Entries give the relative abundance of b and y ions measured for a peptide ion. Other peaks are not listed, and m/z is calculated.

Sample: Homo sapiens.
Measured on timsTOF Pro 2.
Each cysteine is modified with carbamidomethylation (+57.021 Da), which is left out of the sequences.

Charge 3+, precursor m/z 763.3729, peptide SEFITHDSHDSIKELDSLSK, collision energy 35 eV
364.15 -- 98 [b3]; 434.26 -- 58 [y4]; 477.23 -- 26 [b4]; 560.32 -- 84 [y10²⁺]; 628.76 -- 100 [b11²⁺];
686.36 -- 79 [y12²⁺]; 791.41 -- 53 [y7]; 813.87 -- 96 [b14²⁺]; 830.37 -- 52 [b7]; 855.92 -- 50 [y15²⁺];
906.44 -- 42 [y16²⁺]; 917.40 -- 95 [b8]; 919.51 -- 72 [y8]; 927.93 -- 92 [b16²⁺]; 962.98 -- 88 [y17²⁺];
1036.52 -- 75 [y18²⁺]; 1071.50 -- 79 [b19²⁺]; 1119.63 -- 48 [y10]

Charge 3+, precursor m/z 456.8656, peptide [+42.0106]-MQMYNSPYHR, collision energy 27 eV
312.18 -- 70 [y2]; 387.19 -- 47 [y6²⁺]; 475.24 -- 69 [y3]; 572.29 -- 100 [y4]; 596.22 -- 51 [b4];
659.33 -- 66 [y5]; 773.37 -- 57 [y6]; 894.35 -- 31 [b7]; 1057.41 -- 37 [b8]

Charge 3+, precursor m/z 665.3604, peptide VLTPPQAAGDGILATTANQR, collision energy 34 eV
314.21 -- 100 [b3]; 488.26 -- 57 [y4]; 589.31 -- 48 [y5]; 644.34 -- 76 [y13²⁺]; 690.35 -- 81 [y6];
761.39 -- 75 [y7]; 874.47 -- 67 [y8]; 1007.52 -- 42 [b11]; 1044.58 -- 45 [y10]; 1120.60 -- 42 [b12];
1216.63 -- 24 [y12]

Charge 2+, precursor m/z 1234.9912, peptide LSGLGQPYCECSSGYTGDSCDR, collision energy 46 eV
556.31 -- 67 [b6]; 653.36 -- 86 [b7]; 709.26 -- 70 [y6]; 810.30 -- 57 [y7]; 976.46 -- 100 [b9];
1493.53 -- 48 [y13]

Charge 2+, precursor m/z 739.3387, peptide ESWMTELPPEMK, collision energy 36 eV
403.16 -- 44 [b3]; 407.20 -- 49 [y3]; 504.25 -- 52 [y4]; 601.30 -- 100 [y5]; 714.39 -- 36 [y6];
843.43 -- 50 [y7]; 944.48 -- 74 [y8]; 974.43 -- 57 [b8]; 1075.52 -- 27 [y9]

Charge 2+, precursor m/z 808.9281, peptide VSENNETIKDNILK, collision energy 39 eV
260.20 -- 76 [y2]; 430.19 -- 42 [b4]; 487.32 -- 100 [y4]; 544.24 -- 53 [b5]; 602.35 -- 79 [y5];
730.45 -- 82 [y6]; 843.53 -- 58 [y7]; 944.58 -- 43 [y8]; 1015.51 -- 33 [b9]; 1073.62 -- 29 [y9];
1187.66 -- 34 [y10]; 1244.58 -- 60 [b11]; 1301.71 -- 34 [y11]; 1357.66 -- 29 [b12]

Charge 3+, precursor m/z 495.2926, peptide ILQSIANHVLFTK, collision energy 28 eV
248.16 -- 76 [y2]; 395.23 -- 67 [y3]; 429.75 -- 86 [y7²⁺]; 465.26 -- 94 [y8²⁺]; 508.31 -- 69 [y4];
521.81 -- 75 [y9²⁺]; 545.32 -- 81 [b10²⁺]; 565.32 -- 100 [y10²⁺]; 607.38 -- 68 [y5]; 618.86 -- 15 [b11²⁺];
626.39 -- 34 [b6]; 629.35 -- 92 [y11²⁺]; 669.38 -- 49 [b12²⁺]; 685.89 -- 60 [y12²⁺]; 740.43 -- 51 [b7];
744.44 -- 36 [y6]; 858.48 -- 69 [y7]; 929.52 -- 67 [y8]; 1042.60 -- 73 [y9]; 1129.64 -- 52 [y10]